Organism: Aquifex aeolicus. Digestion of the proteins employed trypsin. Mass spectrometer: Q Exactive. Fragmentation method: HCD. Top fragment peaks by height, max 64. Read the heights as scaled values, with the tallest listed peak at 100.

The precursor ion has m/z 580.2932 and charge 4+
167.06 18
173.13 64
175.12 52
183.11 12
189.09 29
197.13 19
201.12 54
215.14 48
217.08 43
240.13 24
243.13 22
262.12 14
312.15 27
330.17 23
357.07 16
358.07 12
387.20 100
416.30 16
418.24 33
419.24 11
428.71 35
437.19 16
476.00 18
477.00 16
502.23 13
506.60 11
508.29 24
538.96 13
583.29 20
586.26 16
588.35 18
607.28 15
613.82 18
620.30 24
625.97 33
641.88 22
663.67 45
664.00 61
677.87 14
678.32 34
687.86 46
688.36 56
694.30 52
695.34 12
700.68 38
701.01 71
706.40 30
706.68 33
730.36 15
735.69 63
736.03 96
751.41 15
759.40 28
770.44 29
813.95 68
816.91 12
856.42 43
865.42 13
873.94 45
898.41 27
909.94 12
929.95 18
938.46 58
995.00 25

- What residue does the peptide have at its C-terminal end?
  Arginine, R.

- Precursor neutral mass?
  2317.144 Da, calculated as (m/z − 1.00728) × 4.

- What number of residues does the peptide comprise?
  Residue count: 19.

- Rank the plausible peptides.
  LSEIENDYKLEKPKEDPDR
Assignment confidence: almost certain, 99%

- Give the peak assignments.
  y3+ = 387.20 | y18+++ isotope = 736.03 | a2+ = 173.13 | y18+++ = 735.69 | y16+++ isotope = 664.00 | y15++ = 938.46 | b2+ = 201.12 | y1+ = 175.12 | int EI-CO = 215.14 | y16+++ = 663.67 | y14++ = 873.94 | int SE = 217.08 | y7+ = 856.42 | y7++ = 428.71 | y15+++ = 625.97 | y17+++ = 706.68 | int SE-CO = 189.09 | y12++ = 759.40 | b3-H2O+ = 312.15 | y16++ = 995.00 | b3+ = 330.17 | int EI = 243.13 | y10++ = 613.82 | y15-NH3++ = 929.95 | y11++ = 677.87 | y4+ = 502.23 | y14-NH3++ = 865.42 | b2-H2O+ = 183.11 | y13++ = 816.91 | y12+++ = 506.60